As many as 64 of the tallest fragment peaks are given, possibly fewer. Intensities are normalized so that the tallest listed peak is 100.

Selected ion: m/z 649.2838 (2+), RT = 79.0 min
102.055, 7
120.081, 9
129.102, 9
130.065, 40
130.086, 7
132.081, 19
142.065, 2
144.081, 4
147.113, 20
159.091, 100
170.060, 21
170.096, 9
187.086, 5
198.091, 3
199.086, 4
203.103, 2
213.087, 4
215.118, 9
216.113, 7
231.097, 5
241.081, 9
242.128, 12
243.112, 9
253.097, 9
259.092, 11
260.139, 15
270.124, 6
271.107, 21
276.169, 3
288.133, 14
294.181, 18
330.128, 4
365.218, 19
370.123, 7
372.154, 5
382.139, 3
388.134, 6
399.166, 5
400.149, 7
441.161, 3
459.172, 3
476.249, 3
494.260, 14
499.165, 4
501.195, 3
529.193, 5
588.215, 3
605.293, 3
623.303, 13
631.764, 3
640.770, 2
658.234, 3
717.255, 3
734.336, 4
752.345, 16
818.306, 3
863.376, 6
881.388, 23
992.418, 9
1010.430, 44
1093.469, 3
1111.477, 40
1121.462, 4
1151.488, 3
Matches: {"WTEEEEEAFK": 0.99}
Mods: none | Error: +1.6 ppm | Matched intensity: 67% | Cleavages seen: 9 of 9 | Precursor neutral mass: 1296.553 Da | Order not shown by the fragments: none
Identified fragments:
102.055 immonium E
120.081 immonium F
129.102 y1-H2O+
130.086 y1-NH3+
147.113 y1+
159.091 immonium W
203.103 internal TE-CO
213.087 internal TE-H2O
231.097 internal TE
241.081 internal EE-H2O
259.092 internal EE
260.139 a2+
270.124 b2-H2O+
276.169 y2-H2O+
288.133 b2+
294.181 y2+
330.128 internal EEA
365.218 y3+
370.123 internal EEE-H2O
388.134 internal EEE
399.166 b3-H2O+
459.172 internal EEEA
476.249 y4-H2O+
494.260 y4+
605.293 y5-H2O+
623.303 y5+
640.770 precursor-NH3++
734.336 y6-H2O+
752.345 y6+
863.376 y7-H2O+
881.388 y7+
992.418 y8-H2O+
1010.430 y8+
1093.469 y9-H2O+
1111.477 y9+

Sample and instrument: Derived from Arabidopsis thaliana. Recorded for this sample: material: seedlings; time: 8 days growth, 6 h biotin labelling; medium: liquid medium; extract: streptavidin-purified biotinylated proteins, on-bead trypsin digest. Digestion: trypsin. The spectra were recorded on Q Exactive Plus.